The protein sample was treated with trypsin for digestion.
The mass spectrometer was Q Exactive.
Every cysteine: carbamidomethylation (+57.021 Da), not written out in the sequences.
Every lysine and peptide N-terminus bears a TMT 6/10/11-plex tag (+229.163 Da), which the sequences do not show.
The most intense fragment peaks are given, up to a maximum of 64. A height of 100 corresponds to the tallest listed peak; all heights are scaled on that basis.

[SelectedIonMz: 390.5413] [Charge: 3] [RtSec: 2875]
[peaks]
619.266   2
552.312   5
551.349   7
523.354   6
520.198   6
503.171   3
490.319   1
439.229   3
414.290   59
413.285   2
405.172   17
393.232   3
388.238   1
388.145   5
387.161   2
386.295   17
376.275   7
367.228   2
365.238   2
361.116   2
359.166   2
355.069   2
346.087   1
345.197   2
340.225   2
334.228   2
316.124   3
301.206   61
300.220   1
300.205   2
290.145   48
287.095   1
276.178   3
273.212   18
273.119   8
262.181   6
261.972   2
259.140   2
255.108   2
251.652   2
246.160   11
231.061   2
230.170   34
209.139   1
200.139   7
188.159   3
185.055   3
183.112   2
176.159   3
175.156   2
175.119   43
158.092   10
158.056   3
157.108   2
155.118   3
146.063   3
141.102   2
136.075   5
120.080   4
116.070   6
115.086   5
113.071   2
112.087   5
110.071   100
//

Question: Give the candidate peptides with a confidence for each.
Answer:
* ALHVN[Deamidated]N[Deamidated]DR, probability 0.99

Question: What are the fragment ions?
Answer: 175.119 y1 +R, 290.145 y2 +D, 405.172 y3 +N[Deamidated], 520.198 y4 +N[Deamidated], 619.266 y5 +V, 301.206 b1 +A, 414.290 b2 +L, 551.349 b3 +H, 276.178 b3(2+), 157.108 y1-18, 158.092 y1-17, 273.119 y2-17, 387.161 y3-18, 388.145 y3-17, 503.171 y4-17, 273.212 a1, 386.295 a2, 523.354 a3, 231.061 int. N[Deamidated]N[Deamidated], 346.087 int. N[Deamidated]N[Deamidated]D, 110.071 imm H, 112.087 imm R-17, 230.170 tag ion

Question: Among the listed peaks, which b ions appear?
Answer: b1, b2 and b3.

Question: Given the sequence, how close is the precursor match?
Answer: Expected m/z 390.5419; deviation -1.6 ppm.

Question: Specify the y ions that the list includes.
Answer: y1, y2, y3, y4 and y5.